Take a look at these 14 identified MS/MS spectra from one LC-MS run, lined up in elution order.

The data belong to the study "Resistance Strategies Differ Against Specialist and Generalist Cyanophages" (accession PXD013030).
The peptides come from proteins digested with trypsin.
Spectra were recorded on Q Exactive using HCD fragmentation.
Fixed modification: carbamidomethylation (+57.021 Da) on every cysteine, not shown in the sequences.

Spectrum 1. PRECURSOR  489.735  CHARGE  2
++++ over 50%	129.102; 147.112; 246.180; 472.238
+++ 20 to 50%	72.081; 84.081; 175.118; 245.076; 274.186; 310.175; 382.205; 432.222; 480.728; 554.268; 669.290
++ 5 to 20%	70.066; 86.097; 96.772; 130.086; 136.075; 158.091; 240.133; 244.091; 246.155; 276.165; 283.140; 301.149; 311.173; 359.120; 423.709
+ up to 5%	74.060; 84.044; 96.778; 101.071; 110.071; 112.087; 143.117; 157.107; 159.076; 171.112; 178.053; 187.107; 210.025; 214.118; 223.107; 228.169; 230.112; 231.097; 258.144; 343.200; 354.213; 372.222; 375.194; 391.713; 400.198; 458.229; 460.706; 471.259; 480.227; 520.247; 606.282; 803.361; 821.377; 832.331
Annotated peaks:
| m/z | ion |
|---|---|
| 70.066 | imm P |
| 84.044 | imm Q-NH3 |
| 84.081 | imm K-NH3 |
| 101.071 | imm Q |
| 112.087 | imm R-NH3 |
| 129.102 | y1-H2O+ |
| 130.086 | y1-NH3+ |
| 136.075 | imm Y |
| 147.112 | y1+ |
| 244.091 | b2+ |
| 310.175 | y2+ |
| 400.198 | b3+ |
| 423.709 | y7-NH3++ |
| 432.222 | y7++ |
| 480.227 | b4-NH3+ |
| 480.728 | parent-H2O++ |
| 554.268 | b5+ |
| 669.290 | b6+ |
Proposed sequence: DQRPGDYK
Chance of being right: 99%

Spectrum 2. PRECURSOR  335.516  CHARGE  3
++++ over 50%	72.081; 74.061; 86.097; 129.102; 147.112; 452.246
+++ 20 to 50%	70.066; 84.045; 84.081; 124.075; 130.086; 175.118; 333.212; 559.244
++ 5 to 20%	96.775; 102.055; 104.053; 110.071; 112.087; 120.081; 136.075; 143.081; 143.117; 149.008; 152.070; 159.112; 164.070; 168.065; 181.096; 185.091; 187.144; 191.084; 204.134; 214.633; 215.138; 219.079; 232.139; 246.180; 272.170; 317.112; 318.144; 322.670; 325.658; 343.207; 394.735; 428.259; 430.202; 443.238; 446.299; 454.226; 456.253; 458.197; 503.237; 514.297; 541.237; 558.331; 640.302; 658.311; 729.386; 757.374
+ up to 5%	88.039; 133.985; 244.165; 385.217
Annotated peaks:
| m/z | ion |
|---|---|
| 72.081 | imm V |
| 74.061 | y1++ |
| 84.045 | imm E-H2O |
| 84.081 | imm K-NH3 |
| 86.097 | imm L/I |
| 88.039 | imm D |
| 102.055 | imm E |
| 112.087 | imm R-NH3 |
| 129.102 | y1-H2O+ |
| 130.086 | y1-NH3+ |
| 147.112 | y1+ |
| 215.138 | y4-NH3++ |
| 246.180 | y2+ |
| 333.212 | y3+ |
| 394.735 | y7++ |
| 430.202 | b4+ |
| 443.238 | y8-H2O++ |
| 446.299 | y4+ |
| 452.246 | y8++ |
| 456.253 | internal RGEL |
| 458.197 | internal DRGE |
| 541.237 | b5-H2O+ |
| 559.244 | b5+ |
Proposed sequence: TDRGELSVK
Chance of being right: 99%

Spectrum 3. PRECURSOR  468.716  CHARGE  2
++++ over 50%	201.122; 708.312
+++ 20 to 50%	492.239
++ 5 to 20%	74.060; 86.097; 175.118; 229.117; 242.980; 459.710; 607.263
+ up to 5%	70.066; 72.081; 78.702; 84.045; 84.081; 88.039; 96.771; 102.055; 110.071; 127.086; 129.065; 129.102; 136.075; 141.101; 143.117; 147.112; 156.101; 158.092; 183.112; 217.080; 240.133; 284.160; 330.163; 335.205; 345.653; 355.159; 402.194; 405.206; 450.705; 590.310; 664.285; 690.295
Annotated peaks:
| m/z | ion |
|---|---|
| 74.060 | imm T |
| 84.045 | imm E-H2O |
| 86.097 | imm L/I |
| 88.039 | a1+ |
| 102.055 | imm E |
| 158.092 | y1-NH3+ |
| 175.118 | y1+ |
| 201.122 | a2+ |
| 217.080 | internal TD |
| 229.117 | b2+ |
| 330.163 | b3+ |
| 345.653 | y6-H2O++ |
| 402.194 | y7-H2O++ |
| 405.206 | y3+ |
| 459.710 | parent-H2O++ |
| 492.239 | y4+ |
| 607.263 | y5+ |
| 690.295 | y6-H2O+ |
| 708.312 | y6+ |
Proposed sequence: DITDSTER
Chance of being right: 99%

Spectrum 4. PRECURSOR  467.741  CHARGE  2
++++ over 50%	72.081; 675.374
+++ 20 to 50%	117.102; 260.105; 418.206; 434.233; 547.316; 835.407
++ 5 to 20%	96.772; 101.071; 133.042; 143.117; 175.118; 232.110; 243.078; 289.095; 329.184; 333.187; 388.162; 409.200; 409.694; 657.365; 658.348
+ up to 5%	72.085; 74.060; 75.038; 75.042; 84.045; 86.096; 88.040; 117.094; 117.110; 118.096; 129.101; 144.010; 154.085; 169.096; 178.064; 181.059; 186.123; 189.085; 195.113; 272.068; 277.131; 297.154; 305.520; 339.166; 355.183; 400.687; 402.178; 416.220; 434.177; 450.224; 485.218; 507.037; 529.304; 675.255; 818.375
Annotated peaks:
| m/z | ion |
|---|---|
| 72.081 | imm V |
| 74.060 | imm T |
| 84.045 | imm Q-NH3 |
| 86.096 | imm L/I |
| 101.071 | imm Q |
| 133.042 | imm C(cam) |
| 175.118 | y1+ |
| 232.110 | a2+ |
| 260.105 | b2+ |
| 289.095 | internal CQ |
| 329.184 | y6-H2O++ |
| 333.187 | y3+ |
| 388.162 | b3+ |
| 402.178 | internal CQL |
| 409.200 | y7-H2O++ |
| 409.694 | y7-NH3++ |
| 416.220 | y4-H2O+ |
| 418.206 | y7++ |
| 434.233 | y4+ |
| 529.304 | y5-H2O+ |
| 547.316 | y5+ |
| 657.365 | y6-H2O+ |
| 658.348 | y6-NH3+ |
| 675.374 | y6+ |
| 818.375 | y7-NH3+ |
| 835.407 | y7+ |
Proposed sequence: VCQLTGTR
Chance of being right: 99%

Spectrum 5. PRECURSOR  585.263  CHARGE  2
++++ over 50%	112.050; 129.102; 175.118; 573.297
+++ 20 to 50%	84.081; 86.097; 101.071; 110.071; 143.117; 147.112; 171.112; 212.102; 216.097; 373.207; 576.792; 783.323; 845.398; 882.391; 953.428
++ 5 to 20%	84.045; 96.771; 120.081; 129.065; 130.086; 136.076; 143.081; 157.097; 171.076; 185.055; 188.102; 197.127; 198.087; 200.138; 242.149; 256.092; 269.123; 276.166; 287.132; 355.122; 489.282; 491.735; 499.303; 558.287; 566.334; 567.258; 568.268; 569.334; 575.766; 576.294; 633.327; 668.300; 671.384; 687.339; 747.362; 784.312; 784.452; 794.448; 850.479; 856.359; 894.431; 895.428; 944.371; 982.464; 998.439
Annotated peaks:
| m/z | ion |
|---|---|
| 136.076 | imm Y |
| 175.118 | y1+ |
| 188.102 | a2+ |
| 198.087 | b2-H2O+ |
| 216.097 | b2+ |
| 269.123 | b3-H2O+ |
| 276.166 | y2+ |
| 287.132 | b3+ |
| 668.300 | y5+ |
| 783.323 | y6+ |
| 882.391 | y7+ |
| 953.428 | y8+ |
Proposed sequence: NTAVDYNDTR with an M+1 precursor
Chance of being right: 90%

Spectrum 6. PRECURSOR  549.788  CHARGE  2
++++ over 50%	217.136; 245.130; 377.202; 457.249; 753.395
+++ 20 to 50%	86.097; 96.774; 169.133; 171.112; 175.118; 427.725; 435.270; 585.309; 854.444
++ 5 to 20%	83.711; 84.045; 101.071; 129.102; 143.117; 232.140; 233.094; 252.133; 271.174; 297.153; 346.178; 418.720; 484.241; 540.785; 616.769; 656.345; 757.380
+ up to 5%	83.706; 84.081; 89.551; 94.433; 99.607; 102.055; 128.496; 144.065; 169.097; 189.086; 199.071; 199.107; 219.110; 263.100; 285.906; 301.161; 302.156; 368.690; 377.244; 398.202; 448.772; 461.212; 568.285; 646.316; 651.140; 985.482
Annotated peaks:
| m/z | ion |
|---|---|
| 84.045 | imm Q-NH3 |
| 86.097 | imm L/I |
| 101.071 | imm Q |
| 169.097 | internal PA |
| 171.112 | internal TP-CO |
| 175.118 | y1+ |
| 199.107 | internal TP |
| 217.136 | a2+ |
| 232.140 | y2+ |
| 233.094 | internal MT |
| 245.130 | b2+ |
| 297.153 | internal PAQ |
| 346.178 | b3+ |
| 368.690 | y7-NH3++ |
| 377.202 | y7++ |
| 398.202 | internal TPAQ |
| 418.720 | y8-H2O++ |
| 427.725 | y8++ |
| 457.249 | y4+ |
| 484.241 | y9-H2O++ |
| 540.785 | parent-H2O++ |
| 568.285 | y5-NH3+ |
| 585.309 | y5+ |
| 656.345 | y6+ |
| 753.395 | y7+ |
| 854.444 | y8+ |
| 985.482 | y9+ |
Proposed sequence: LMTPAQPQGR
Chance of being right: 99%

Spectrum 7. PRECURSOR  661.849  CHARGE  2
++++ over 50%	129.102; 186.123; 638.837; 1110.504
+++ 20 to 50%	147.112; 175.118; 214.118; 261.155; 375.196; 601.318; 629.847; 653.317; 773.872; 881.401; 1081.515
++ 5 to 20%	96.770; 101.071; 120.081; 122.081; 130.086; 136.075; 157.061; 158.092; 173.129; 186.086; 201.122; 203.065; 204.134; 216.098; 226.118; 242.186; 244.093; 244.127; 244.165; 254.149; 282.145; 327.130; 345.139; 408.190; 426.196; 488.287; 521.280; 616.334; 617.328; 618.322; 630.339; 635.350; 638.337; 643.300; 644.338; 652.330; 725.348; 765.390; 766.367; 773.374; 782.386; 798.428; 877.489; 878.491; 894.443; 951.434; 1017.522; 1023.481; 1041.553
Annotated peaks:
| m/z | ion |
|---|---|
| 129.102 | y1-H2O+ |
| 130.086 | y1-NH3+ |
| 147.112 | y1+ |
| 242.186 | b2+ |
| 244.127 | y2-NH3+ |
| 261.155 | y2+ |
| 408.190 | y3+ |
| 766.367 | y7+ |
| 881.401 | y8+ |
| 1017.522 | y10-CH4SO+ |
| 1081.515 | y10+ |
Proposed sequence: KITVDSASLM[Oxidation]NK
Chance of being right: 90%

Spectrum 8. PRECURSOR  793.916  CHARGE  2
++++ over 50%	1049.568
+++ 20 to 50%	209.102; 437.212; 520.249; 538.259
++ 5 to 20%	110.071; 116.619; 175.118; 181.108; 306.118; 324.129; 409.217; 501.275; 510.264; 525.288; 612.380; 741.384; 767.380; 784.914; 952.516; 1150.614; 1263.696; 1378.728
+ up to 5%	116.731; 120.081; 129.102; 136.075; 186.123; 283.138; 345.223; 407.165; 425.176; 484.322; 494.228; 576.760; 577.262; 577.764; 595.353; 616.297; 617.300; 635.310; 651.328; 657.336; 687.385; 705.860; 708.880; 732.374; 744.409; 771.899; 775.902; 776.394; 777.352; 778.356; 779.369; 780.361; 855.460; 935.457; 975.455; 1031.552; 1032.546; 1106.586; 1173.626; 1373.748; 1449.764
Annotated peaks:
| m/z | ion |
|---|---|
| 110.071 | imm H |
| 175.118 | y1+ |
| 181.108 | a2+ |
| 209.102 | b2+ |
| 306.118 | b3-H2O+ |
| 324.129 | b3+ |
| 409.217 | a4+ |
| 437.212 | b4+ |
| 484.322 | y4+ |
| 510.264 | a5+ |
| 520.249 | b5-H2O+ |
| 525.288 | y10++ |
| 538.259 | b5+ |
| 595.353 | y5-NH3+ |
| 612.380 | y5+ |
| 617.300 | b6-H2O+ |
| 635.310 | b6+ |
| 784.914 | parent-H2O++ |
| 855.460 | y8+ |
| 952.516 | y9+ |
| 975.455 | b10+ |
| 1031.552 | y10-H2O+ |
| 1032.546 | y10-NH3+ |
| 1049.568 | y10+ |
| 1150.614 | y11+ |
| 1263.696 | y12+ |
| 1378.728 | y13+ |
| 1449.764 | y14+ |
Proposed sequence: HADLTPPGADQPIVR
Chance of being right: 99%

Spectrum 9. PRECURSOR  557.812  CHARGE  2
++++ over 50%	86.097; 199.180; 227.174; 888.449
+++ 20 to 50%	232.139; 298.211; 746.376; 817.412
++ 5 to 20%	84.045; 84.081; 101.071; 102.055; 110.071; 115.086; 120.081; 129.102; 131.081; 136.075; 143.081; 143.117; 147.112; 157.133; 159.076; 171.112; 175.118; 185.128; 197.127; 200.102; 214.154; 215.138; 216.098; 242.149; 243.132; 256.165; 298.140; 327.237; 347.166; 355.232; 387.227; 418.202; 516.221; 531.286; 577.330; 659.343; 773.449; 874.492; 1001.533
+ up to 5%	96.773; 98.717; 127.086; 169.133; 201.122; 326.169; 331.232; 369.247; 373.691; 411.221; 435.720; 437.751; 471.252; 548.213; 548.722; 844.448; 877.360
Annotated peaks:
| m/z | ion |
|---|---|
| 84.045 | imm Q-NH3 |
| 86.097 | imm L/I |
| 101.071 | imm Q |
| 115.086 | internal AA-CO |
| 131.081 | internal AS-CO |
| 143.081 | internal AA |
| 157.133 | internal LA-CO |
| 159.076 | internal AS |
| 175.118 | y1+ |
| 185.128 | internal LA |
| 199.180 | a2+ |
| 214.154 | internal QL-CO |
| 216.098 | internal SQ |
| 227.174 | b2+ |
| 232.139 | y2+ |
| 242.149 | internal QL |
| 256.165 | internal LAA |
| 298.211 | b3+ |
| 347.166 | y3+ |
| 369.247 | b4+ |
| 373.691 | y7++ |
| 418.202 | y4+ |
| 435.720 | y9-H2O++ |
| 531.286 | y5+ |
| 659.343 | y6+ |
| 746.376 | y7+ |
| 817.412 | y8+ |
| 888.449 | y9+ |
| 1001.533 | y10+ |
Proposed sequence: LLAASQLADGR
Chance of being right: 99%

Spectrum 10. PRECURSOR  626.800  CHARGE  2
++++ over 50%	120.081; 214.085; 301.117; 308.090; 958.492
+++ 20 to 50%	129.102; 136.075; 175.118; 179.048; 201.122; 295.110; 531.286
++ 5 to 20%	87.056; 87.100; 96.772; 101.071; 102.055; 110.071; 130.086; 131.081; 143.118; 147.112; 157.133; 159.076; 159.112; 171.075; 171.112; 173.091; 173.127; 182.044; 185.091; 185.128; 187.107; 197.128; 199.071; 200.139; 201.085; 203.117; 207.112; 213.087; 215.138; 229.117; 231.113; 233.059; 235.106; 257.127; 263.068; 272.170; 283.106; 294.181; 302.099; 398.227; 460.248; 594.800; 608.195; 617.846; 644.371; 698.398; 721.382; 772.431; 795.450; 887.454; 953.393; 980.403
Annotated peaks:
| m/z | ion |
|---|---|
| 101.071 | imm Q |
| 120.081 | imm F |
| 175.118 | y1+ |
| 231.113 | b2-CH4SO+ |
| 295.110 | b2+ |
| 460.248 | y4+ |
| 531.286 | y5+ |
| 594.800 | parent-CH4SO++ |
| 644.371 | y6+ |
| 772.431 | y7+ |
| 887.454 | y8+ |
| 958.492 | y9+ |
Proposed sequence: FM[Oxidation]ADQIAAVDR
Chance of being right: 99%

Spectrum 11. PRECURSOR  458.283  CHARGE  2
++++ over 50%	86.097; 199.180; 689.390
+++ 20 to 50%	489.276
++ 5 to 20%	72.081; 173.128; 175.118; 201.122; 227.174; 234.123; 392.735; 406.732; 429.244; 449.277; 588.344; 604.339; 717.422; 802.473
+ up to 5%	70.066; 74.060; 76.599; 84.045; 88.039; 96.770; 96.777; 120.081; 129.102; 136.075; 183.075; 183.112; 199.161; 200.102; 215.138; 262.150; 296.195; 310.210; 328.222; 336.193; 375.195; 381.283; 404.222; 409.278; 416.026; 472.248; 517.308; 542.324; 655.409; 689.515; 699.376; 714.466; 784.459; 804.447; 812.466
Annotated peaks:
| m/z | ion |
|---|---|
| 72.081 | imm V |
| 74.060 | imm T |
| 86.097 | imm L/I |
| 173.128 | internal TV-CO |
| 175.118 | y1+ |
| 183.112 | internal TV-H2O |
| 199.180 | a2+ |
| 201.122 | internal TV |
| 215.138 | internal LT |
| 227.174 | b2+ |
| 262.150 | y2+ |
| 310.210 | b3-H2O+ |
| 328.222 | b3+ |
| 336.193 | y6-H2O++ |
| 392.735 | y7-H2O++ |
| 409.278 | b4-H2O+ |
| 449.277 | parent-H2O++ |
| 472.248 | y4-NH3+ |
| 489.276 | y4+ |
| 588.344 | y5+ |
| 689.390 | y6+ |
| 784.459 | y7-H2O+ |
| 802.473 | y7+ |
Proposed sequence: LLTVNLSR
Chance of being right: 99%

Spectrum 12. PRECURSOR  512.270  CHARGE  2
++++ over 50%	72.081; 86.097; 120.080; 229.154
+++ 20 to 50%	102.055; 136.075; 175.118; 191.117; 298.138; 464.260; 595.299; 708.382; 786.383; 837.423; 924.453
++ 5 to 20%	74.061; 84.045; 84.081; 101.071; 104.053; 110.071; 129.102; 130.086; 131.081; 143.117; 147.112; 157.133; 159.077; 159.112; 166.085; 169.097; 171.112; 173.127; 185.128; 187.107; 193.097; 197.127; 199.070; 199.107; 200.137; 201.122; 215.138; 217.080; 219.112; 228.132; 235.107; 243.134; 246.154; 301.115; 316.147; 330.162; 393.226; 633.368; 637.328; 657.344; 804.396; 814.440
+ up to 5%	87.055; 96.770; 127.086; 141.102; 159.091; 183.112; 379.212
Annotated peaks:
| m/z | ion |
|---|---|
| 72.081 | imm V |
| 84.045 | imm E-H2O |
| 86.097 | imm L/I |
| 102.055 | imm E |
| 104.053 | imm M |
| 120.080 | imm F |
| 159.112 | a2+ |
| 169.097 | b2-H2O+ |
| 175.118 | y1+ |
| 187.107 | b2+ |
| 191.117 | internal AF-CO |
| 199.070 | internal SE-H2O |
| 215.138 | internal EL-CO |
| 217.080 | internal SE |
| 219.112 | internal AF |
| 243.134 | internal EL |
| 246.154 | y2+ |
| 298.138 | b3-H2O+ |
| 316.147 | b3+ |
| 330.162 | internal SEL |
| 393.226 | y3+ |
| 464.260 | y4+ |
| 595.299 | y5+ |
| 708.382 | y6+ |
| 837.423 | y7+ |
| 924.453 | y8+ |
Proposed sequence: VSELMAFAR
Chance of being right: 99%

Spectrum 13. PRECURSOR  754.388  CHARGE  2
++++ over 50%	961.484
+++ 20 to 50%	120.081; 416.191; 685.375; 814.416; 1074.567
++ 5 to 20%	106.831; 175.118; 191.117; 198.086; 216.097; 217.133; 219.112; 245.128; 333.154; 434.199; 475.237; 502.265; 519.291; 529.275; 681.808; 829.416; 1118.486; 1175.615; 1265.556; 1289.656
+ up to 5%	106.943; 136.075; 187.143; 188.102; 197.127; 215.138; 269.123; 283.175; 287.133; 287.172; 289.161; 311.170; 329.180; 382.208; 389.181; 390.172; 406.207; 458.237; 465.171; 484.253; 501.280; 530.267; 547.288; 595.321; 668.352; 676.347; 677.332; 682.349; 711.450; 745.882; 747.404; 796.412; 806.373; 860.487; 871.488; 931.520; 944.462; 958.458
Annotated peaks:
| m/z | ion |
|---|---|
| 120.081 | imm F |
| 175.118 | y1+ |
| 187.143 | internal TI-CO |
| 188.102 | internal NT-CO |
| 191.117 | a2+ |
| 197.127 | internal TI-H2O |
| 198.086 | internal NT-H2O |
| 215.138 | internal TI |
| 216.097 | internal NT |
| 219.112 | b2+ |
| 269.123 | internal ANT-H2O |
| 287.133 | internal ANT |
| 289.161 | y2+ |
| 311.170 | internal NTI-H2O |
| 329.180 | internal NTI |
| 333.154 | b3+ |
| 406.207 | a4+ |
| 416.191 | b4-H2O+ |
| 434.199 | b4+ |
| 475.237 | y3+ |
| 519.291 | a5+ |
| 529.275 | b5-H2O+ |
| 547.288 | b5+ |
| 668.352 | y5-NH3+ |
| 676.347 | b6-H2O+ |
| 677.332 | b6-NH3+ |
| 685.375 | y5+ |
| 796.412 | y6-H2O+ |
| 806.373 | b7-NH3+ |
| 814.416 | y6+ |
| 944.462 | y7-NH3+ |
| 961.484 | y7+ |
| 1074.567 | y8+ |
| 1175.615 | y9+ |
| 1289.656 | y10+ |
Proposed sequence: FANTIFEPIWNR
Chance of being right: 99%

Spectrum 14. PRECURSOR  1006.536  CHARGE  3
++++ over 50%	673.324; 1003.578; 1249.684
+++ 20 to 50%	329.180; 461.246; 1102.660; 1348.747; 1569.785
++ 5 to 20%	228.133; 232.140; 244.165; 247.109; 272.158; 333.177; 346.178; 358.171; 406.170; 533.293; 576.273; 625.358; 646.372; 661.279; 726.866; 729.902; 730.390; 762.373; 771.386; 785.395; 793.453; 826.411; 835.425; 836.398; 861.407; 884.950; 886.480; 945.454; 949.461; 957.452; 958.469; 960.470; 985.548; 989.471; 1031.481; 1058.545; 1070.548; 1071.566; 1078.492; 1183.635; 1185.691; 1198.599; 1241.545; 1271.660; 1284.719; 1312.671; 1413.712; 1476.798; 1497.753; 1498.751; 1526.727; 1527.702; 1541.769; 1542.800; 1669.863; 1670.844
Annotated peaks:
| m/z | ion |
|---|---|
| 228.133 | internal QV |
| 247.109 | internal VM[Oxidation] |
| 333.177 | y3+ |
| 346.178 | internal VM[Oxidation]V |
| 358.171 | internal TGAQ |
| 533.293 | y5+ |
| 625.358 | y11++ |
| 646.372 | y6+ |
| 661.279 | b8+ |
| 726.866 | b16-H2O++ |
| 729.902 | y13-H2O++ |
| 730.390 | y13-NH3++ |
| 771.386 | b17++ |
| 793.453 | y7+ |
| 826.411 | b18-H2O++ |
| 835.425 | b18++ |
| 884.950 | b19++ |
| 949.461 | b20-H2O++ |
| 957.452 | b11+ |
| 958.469 | b20++ |
| 1003.578 | y9+ |
| 1070.548 | b12+ |
| 1102.660 | y10+ |
| 1183.635 | b13+ |
| 1185.691 | y11-CH4SO+ |
| 1249.684 | y11+ |
| 1312.671 | b14+ |
| 1348.747 | y12+ |
| 1413.712 | b15+ |
| 1476.798 | y13+ |
| 1541.769 | b17+ |
| 1669.863 | b18+ |
Proposed sequence: GDTATGGTKPAILETGAQVM[Oxidation]VPLFLSIGEK
Chance of being right: 99%